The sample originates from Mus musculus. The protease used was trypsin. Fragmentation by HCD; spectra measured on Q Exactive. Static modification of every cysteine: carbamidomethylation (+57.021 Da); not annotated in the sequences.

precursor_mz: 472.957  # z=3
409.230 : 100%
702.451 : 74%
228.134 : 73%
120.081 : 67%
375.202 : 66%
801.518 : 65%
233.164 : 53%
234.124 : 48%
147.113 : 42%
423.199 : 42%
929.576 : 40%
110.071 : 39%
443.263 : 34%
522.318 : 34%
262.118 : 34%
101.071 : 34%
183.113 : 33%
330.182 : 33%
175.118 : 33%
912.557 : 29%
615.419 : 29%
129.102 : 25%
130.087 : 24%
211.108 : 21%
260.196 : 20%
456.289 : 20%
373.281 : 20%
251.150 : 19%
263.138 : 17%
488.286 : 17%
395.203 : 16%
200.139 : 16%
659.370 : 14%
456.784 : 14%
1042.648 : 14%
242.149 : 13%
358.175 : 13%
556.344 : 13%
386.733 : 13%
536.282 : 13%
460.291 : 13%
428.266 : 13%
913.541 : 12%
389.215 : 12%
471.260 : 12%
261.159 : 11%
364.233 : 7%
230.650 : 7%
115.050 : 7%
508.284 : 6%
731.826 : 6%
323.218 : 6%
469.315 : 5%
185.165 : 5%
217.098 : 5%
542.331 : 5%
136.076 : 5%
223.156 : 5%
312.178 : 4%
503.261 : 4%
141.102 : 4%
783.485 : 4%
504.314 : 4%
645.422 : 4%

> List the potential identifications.
LNFIQVSK(+114.04)LLK
Match confidence: 99%
Not ruled out: n/a

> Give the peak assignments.
* 101.07 = immonium Q
* 120.08 = immonium F
* 129.10 = y1-H2O
* 130.09 = y1-NH3
* 147.11 = y1
* 200.14 = a2
* 211.11 = b2-NH3
* 228.13 = b2
* 233.16 = int. FI-CO
* 234.12 = int. NF-CO
* 242.15 = int. IQ
* 260.20 = y2
* 261.16 = int. FI
* 262.12 = int. NF
* 358.18 = b3-NH3
* 373.28 = y3
* 375.20 = b3
* 389.22 = int. FIQ
* 443.26 = int. SK(+114.04)L
* 456.29 = y7-H2O 2+
* 456.78 = y7-NH3 2+
* 460.29 = a4
* 469.32 = int. K(+114.04)LL
* 471.26 = b4-NH3
* 488.29 = b4
* 503.26 = int. NFIQ
* 542.33 = int. VSK(+114.04)L
* 556.34 = int. SK(+114.04)LL
* 615.42 = y4
* 702.45 = y5
* 801.52 = y6
* 912.56 = y7-NH3
* 929.58 = y7